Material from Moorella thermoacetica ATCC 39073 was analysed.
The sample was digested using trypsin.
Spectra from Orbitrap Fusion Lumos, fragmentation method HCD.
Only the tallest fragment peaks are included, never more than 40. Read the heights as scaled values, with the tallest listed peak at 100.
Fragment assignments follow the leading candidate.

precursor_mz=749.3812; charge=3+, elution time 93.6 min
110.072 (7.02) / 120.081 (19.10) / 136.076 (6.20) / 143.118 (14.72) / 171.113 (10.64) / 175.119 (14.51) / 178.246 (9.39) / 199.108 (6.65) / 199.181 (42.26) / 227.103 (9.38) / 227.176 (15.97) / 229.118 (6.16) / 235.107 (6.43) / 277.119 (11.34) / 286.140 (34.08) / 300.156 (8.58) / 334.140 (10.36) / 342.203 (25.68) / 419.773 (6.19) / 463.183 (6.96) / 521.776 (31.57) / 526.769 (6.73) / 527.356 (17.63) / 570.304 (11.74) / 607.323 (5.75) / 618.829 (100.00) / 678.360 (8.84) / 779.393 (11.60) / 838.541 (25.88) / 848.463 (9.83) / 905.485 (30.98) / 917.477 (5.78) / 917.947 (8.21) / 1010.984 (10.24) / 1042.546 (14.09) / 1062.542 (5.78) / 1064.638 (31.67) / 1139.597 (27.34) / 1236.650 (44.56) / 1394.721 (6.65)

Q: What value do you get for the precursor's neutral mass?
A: With 1.00728 as the proton mass, (m/z − 1.00728) × 3 = 2245.122 Da.

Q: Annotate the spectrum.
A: y1 +R 175.119; y5 607.323; y6 +A 678.360; y8 +GI 848.463; y9 +G 905.485; y10 +H 1042.546; y10^2 521.776; y11 +P 1139.597; y11^2 570.304; y12 +P 1236.650; y12^2 618.829; y14 +GT 1394.721; y15^2 +Y 779.393; b2 +LL 227.176; b3 +D 342.203; a2 199.181; internal GI-28 143.118; internal GI 171.113; internal TP 199.108; internal LD 229.118; internal FE 277.119; internal GLD 286.140; internal LDA 300.156; internal DAF 334.140; internal DAFE 463.183; Imm-H 110.072; Imm-F 120.081; Imm-Y 136.076

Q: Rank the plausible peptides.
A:
1. LLDAFEYGTPPHGGIAFGLDR	firm, 99%